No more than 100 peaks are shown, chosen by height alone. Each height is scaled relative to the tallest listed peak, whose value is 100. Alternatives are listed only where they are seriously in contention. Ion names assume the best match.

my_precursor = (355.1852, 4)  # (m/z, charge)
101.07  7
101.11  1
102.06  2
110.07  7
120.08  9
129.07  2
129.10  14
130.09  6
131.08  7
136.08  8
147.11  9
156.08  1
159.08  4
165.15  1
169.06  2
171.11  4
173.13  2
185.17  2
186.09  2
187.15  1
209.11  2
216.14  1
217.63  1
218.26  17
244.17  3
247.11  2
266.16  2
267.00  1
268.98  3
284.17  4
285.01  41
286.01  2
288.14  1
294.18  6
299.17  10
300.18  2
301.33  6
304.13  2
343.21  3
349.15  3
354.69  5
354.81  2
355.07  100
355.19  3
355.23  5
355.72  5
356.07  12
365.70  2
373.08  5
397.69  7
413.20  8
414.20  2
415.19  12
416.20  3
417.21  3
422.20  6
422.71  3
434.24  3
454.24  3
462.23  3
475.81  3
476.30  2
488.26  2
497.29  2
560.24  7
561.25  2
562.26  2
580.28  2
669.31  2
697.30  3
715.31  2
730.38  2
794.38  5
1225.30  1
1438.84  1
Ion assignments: [(129.10, "y1-18"), (299.17, "b3"), (147.11, "y1"), (413.20, "y7-18^2"), (136.08, "immonium Y"), (101.07, "immonium Q"), (110.07, "immonium H"), (130.09, "y1-17"), (422.20, "y7^2"), (284.17, "y2"), (171.11, "b2"), (462.23, "b4"), (349.15, "GQY internal"), (434.24, "a4"), (266.16, "y2-18"), (300.18, "b3 M+1"), (101.11, "immonium K")]
Candidates, best first:
* IGQYLSSNRDHK - 99%
Elemental formula: C60H96N20O20
Monoisotopic mass: 1416.7110 Da
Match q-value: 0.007
Source protein: Neurofibromin (Nf1, Q04690)
Location: 1520-1531
Measured neutral mass: 1416.712 Da

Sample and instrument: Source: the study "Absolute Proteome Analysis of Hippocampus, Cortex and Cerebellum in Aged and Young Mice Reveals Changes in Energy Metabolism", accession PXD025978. organism=Mus musculus. Peptides were produced with trypsin as the protease. Instrument: Q Exactive HF, HCD.